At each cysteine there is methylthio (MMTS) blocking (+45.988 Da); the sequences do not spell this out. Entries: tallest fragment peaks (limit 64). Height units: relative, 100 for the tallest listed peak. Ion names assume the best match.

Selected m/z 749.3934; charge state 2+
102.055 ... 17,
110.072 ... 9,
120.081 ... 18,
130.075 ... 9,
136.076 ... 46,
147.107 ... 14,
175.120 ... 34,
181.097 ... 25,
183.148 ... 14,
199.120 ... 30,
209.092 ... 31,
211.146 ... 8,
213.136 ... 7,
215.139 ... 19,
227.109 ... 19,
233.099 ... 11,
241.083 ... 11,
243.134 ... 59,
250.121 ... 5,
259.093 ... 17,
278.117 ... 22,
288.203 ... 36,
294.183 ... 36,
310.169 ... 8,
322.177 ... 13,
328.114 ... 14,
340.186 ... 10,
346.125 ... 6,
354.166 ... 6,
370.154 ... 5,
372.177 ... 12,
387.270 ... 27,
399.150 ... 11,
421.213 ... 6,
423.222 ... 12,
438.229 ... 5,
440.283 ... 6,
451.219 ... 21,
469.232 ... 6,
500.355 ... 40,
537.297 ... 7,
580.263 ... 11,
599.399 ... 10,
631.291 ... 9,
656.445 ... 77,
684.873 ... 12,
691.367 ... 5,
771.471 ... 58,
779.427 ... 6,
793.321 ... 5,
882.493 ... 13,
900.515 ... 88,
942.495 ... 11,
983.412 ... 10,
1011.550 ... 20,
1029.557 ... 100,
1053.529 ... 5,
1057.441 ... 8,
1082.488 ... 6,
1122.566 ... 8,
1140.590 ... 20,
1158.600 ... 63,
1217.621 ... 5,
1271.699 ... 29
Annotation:
- 175.120: y1 +R
- 288.203: y2 +L
- 387.270: y3 +V
- 500.355: y4 +L
- 656.445: y6 +GV
- 771.471: y7 +D
- 900.515: y8 +E
- 1029.557: y9 +E
- 1158.600: y10 +E
- 684.873: y12++ +PL
- 340.186: b3 +EPL
- 469.232: b4 +E
- 1011.550: y9-H2O
- 1140.590: y10-H2O
- 209.092: b2-H2O
- 322.177: b3-H2O
- 451.219: b4-H2O
- 580.263: b5-H2O
- 102.055: a1
- 183.148: internal-PL-CO
- 211.146: internal-PL
- 215.139: internal-LE-CO
- 241.083: internal-EE-H2O
- 243.134: internal-LE
- 259.093: internal-EE
- 354.166: internal-LEE-H2O
- 372.177: internal-LEE
Matches:
1. EPLEEEDGVLVLR, secure
Precursor error: +0.0 ppm
Intensity explained: 64%
Bond coverage: 10 of 12
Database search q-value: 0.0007
Protein match: Protein disulfide-isomerase (P4HB, P09102)
Protein positions: 23-35
Protein's organism: Gallus gallus
Cleavage: one end was not made by the enzyme

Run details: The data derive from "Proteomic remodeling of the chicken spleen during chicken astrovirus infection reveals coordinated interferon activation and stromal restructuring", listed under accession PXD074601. The origin of the sample is Gallus gallus. Conditions of this sample: strain: specific-pathogen-free White Leghorn; material: spleen; time: 4 days post-infection. The protease used was trypsin. Instrument used: Q Exactive.